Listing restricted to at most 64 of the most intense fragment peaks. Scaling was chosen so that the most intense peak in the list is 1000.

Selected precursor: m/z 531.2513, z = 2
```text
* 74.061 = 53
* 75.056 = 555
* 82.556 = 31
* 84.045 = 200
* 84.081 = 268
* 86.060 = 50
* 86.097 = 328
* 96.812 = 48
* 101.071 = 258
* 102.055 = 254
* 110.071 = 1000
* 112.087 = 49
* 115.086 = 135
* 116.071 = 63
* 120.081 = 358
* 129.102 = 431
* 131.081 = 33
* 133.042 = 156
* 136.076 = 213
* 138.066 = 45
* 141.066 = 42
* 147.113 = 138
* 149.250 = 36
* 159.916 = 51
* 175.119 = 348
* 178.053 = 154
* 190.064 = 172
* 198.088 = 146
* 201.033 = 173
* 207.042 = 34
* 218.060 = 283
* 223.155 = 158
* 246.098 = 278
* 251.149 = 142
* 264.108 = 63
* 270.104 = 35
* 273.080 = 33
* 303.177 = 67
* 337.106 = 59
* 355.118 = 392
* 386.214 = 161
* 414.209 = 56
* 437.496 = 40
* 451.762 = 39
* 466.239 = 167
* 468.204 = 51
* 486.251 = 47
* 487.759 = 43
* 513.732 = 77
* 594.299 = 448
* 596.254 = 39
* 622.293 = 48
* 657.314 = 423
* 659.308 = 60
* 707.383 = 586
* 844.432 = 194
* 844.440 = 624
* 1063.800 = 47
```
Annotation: 84.045 -> immonium Q-NH3, 86.097 -> immonium L/I, 101.071 -> immonium Q, 110.071 -> immonium H, 112.087 -> immonium R-NH3, 133.042 -> immonium C(cam), 136.076 -> immonium Y, 175.119 -> y1, 190.064 -> a2, 218.060 -> b2, 223.155 -> HL-CO internal, 251.149 -> HL internal, 303.177 -> y2, 337.106 -> b3-H2O, 355.118 -> b3, 414.209 -> y6-NH3 2+, 466.239 -> y3, 468.204 -> b4, 594.299 -> y4, 596.254 -> b5, 707.383 -> y5, 844.440 -> y6
Best match: GC(cam)HLQYQR (99%)
Chemical formula: C44H68N16O13S
Theoretical neutral mass: 1060.4872 Da
Precursor error: +0.8 ppm
Protein: Transmembrane protein 132A (TMEM132A, Q24JP5)
Neutral mass: 1060.488 Da

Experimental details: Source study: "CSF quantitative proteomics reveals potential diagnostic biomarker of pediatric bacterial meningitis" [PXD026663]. This one is from Homo sapiens. Sample details: material: cerebrospinal fluid. Proteins were proteolysed with trypsin. Measured on Q Exactive. The peak lists were processed by MaxQuant, which moves fragments of known charge to their 1+ m/z.